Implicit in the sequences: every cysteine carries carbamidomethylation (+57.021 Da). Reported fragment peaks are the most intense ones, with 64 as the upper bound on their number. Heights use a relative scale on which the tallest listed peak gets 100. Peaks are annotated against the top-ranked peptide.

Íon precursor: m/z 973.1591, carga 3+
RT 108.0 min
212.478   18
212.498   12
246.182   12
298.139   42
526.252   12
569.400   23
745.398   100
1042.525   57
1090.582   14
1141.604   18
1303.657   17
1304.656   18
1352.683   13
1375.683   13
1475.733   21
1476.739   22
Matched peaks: 246.182 (y2 +VK) | 569.400 (y5 +PLL) | 1303.657 (y11) | 1475.733 (y13 +TA) | 745.398 (b7) | 1042.525 (b10 +PAE) | 1141.604 (b11 +V) | 298.139 (int PAE) | 526.252 (int PAEVE) | 1304.656 (y11 isotope) | 1476.739 (y13 isotope)
Likeliest peptide: RAEVAFAPAEVETATADDFENNPLLVK [90%]
Modifications: none
Error: +1.7 ppm
Intensity explained: 83%
Cleavages seen: 7 of 26
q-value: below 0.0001
Stretches of unproven order: R1-A7, P8-E10, E12-A14, T15-A16, D17-N22, P23-L25, V26-K27

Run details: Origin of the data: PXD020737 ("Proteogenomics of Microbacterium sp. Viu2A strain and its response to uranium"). Source species: Microbacterium sp. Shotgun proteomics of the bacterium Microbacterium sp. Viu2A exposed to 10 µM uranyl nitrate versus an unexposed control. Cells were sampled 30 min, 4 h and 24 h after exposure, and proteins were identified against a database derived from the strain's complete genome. Experimental condition: strain: Viu2A. Proteolytic enzyme: trypsin. Instrument used: Q Exactive HF.